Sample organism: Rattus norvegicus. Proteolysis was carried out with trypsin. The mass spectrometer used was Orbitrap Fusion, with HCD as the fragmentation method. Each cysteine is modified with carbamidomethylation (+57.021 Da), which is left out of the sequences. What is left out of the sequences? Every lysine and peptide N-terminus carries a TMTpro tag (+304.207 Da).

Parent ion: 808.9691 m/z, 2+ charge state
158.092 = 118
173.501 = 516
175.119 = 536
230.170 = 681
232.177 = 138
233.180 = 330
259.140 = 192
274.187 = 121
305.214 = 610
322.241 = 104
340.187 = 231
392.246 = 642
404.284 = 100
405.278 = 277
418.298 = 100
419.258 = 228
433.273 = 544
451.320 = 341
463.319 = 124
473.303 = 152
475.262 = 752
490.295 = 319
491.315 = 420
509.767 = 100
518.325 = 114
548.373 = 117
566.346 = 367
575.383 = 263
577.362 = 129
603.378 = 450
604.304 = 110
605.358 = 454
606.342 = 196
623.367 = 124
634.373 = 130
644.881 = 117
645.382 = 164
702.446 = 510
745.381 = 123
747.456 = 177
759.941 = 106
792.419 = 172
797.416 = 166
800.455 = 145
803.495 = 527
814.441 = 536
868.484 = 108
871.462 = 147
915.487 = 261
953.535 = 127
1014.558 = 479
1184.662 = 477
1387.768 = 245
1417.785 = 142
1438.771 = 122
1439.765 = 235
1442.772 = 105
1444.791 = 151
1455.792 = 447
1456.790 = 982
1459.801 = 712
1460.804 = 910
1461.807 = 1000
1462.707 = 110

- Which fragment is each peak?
  y1 175.12 | y4 475.26 | y5 604.30 | y7 814.44 | y8 915.49 | y9 1014.56 | y11 1184.66 | b1 433.27 | b2 490.30 | b3 603.38 | b4 702.45 | b5 803.50 | y1-NH3 158.09 | y2-NH3 259.14 | y7-NH3 797.42 | a1 405.28 | a3 575.38 | prec-NH3^2 800.46 | PIE internal 340.19 | tag ion 305.21

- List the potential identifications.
  QGIVTPIEAQTR
Confidence in the match: near certain

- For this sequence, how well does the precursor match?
  The mass error is +1.1 ppm, as the calculated m/z is 808.9682.

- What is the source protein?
  RNA-binding protein 10 (Rbm10, P70501), residues 804 to 815.

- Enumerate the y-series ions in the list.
  y1, y4, y5, y7, y8, y9 and y11.

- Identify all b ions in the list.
  b1, b2, b3, b4 and b5.